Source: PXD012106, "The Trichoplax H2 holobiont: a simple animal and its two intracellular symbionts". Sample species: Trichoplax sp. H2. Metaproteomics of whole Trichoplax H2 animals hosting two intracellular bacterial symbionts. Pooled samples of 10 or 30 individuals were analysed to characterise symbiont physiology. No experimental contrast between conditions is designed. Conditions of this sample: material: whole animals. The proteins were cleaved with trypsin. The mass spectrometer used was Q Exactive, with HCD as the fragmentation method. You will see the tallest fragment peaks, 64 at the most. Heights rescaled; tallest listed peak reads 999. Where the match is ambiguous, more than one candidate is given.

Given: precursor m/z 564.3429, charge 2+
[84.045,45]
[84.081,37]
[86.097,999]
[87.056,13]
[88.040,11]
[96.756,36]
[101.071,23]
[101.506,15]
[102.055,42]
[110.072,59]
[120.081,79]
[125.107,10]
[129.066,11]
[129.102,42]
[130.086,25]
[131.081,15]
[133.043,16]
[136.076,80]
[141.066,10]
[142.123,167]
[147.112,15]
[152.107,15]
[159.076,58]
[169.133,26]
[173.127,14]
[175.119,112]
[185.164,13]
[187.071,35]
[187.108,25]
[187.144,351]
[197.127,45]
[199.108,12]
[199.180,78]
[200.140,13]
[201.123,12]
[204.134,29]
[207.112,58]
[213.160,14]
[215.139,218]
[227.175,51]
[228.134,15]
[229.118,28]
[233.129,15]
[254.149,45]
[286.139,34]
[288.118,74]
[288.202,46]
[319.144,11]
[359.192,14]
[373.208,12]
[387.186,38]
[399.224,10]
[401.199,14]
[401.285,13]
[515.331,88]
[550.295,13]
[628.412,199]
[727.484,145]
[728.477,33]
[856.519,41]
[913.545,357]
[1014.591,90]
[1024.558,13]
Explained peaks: 86.097 is imm(L/I), 913.545 is y8+, 187.144 is a2+, 215.139 is b2+, 628.412 is y5+, 727.484 is y6+, 175.119 is y1+, 1014.591 is y9+, 515.331 is y4+, 199.180 is internal II-CO, 288.118 is internal TGE, 159.076 is internal TG, 227.175 is internal II, 288.202 is y2+, 254.149 is b3-H2O+, 84.045 is imm(E-H2O), 197.127 is b2-H2O+, 102.055 is imm(E), 856.519 is y7+, 387.186 is internal TGEV, 187.071 is internal GE, 286.139 is internal GEV, 229.118 is internal EV, 131.081 is internal TG-CO, 228.134 is internal LN, 213.160 is internal VL, 401.199 is b4+, 87.056 is imm(N), 200.140 is internal LN-CO, 185.164 is internal VL-CO, 401.285 is y3+, 373.208 is a4+, 201.123 is internal EV-CO, 399.224 is internal GEVL, 141.066 is internal TG-H2O
Match: ITGEVLNIIR (firm, 99%)
Modified residues: none
Elemental formula: C50H90N14O15
Intensity explained: 79%
Backbone bonds with an ion: 9 of 9
Measured neutral mass: 1126.671 Da
Stretches of unproven order: none